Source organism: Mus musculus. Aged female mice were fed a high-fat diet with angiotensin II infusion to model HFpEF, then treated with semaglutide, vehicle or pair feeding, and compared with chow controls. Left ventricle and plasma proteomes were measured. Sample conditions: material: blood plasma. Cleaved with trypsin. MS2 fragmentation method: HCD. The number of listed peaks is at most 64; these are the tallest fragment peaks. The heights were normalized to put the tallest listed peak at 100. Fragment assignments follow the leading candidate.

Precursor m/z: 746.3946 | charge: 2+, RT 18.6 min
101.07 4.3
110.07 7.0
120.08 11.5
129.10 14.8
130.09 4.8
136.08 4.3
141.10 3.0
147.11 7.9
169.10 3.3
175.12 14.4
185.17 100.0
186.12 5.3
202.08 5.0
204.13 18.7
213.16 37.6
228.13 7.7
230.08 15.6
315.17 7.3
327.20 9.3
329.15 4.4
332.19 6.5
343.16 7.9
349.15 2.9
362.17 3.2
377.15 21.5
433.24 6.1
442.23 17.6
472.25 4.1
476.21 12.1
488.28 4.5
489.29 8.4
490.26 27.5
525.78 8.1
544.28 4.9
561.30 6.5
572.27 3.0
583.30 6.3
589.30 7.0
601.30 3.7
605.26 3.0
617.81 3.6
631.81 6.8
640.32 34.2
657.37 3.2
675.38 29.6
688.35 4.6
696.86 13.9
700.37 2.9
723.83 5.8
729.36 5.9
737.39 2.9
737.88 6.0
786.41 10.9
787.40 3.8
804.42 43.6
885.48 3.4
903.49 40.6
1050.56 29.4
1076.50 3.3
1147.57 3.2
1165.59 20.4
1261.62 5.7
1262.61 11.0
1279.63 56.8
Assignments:
a2	185.17
y11	1279.63
y7	804.42
y8	903.49
b2	213.16
y11++	640.32
y6	675.38
y9	1050.56
y5	490.26
NDF internal	377.15
y10	1165.59
y2	204.13
b4	442.23
ND internal	230.08
y1-H2O	129.10
y12++	696.86
NDFV internal	476.21
imm(F)	120.08
y11-NH3	1262.61
y7-H2O	786.41
b3	327.20
y9++	525.78
y1	147.11
IND internal	343.16
IN internal	228.13
y3-NH3	315.17
b5	589.30
y11-NH3++	631.81
y3	332.19
a5	561.30
y10++	583.30
y4	433.24
parent-NH3++	737.88
y11-H2O	1261.62
y2-H2O	186.12
ND-CO internal	202.08
y1-NH3	130.09
y12-NH3++	688.35
imm(Q)	101.07
y5-H2O	472.25
y7-NH3	787.40
y8-H2O	885.48
y10-H2O	1147.57
y6-H2O	657.37
DFV internal	362.17
b5-NH3	572.27
parent-H2O++	737.39
Likeliest peptide: VINDFVEK[Carbamidomethyl]GTQGK
Probability correct: 90%
PTMs: carbamidomethylation on K8 | Calculated monoisotopic mass: 1490.7729 Da | Share of listed intensity explained: 89% | Cleavages seen: 12 of 12